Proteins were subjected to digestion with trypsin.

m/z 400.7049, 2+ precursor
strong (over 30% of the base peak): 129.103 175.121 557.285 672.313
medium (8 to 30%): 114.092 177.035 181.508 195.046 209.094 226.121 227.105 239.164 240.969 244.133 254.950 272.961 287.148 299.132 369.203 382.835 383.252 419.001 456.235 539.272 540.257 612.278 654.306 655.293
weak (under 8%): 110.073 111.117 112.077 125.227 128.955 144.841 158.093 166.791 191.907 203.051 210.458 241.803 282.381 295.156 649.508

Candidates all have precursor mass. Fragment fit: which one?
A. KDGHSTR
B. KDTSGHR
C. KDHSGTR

B: KDTSGHR.

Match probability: 0.99
Peak labels: Imm-H (110.073); y1-NH3 (158.093); y1 (175.121); b2-H2O (226.121); b2-NH3 (227.105); b2 (244.133); y2-NH3 (295.156); y3 (369.203); y4 (456.235); y5-H2O (539.272); y5-NH3 (540.257); y5 (557.285); y6-H2O (654.306); y6-NH3 (655.293); y6 (672.313)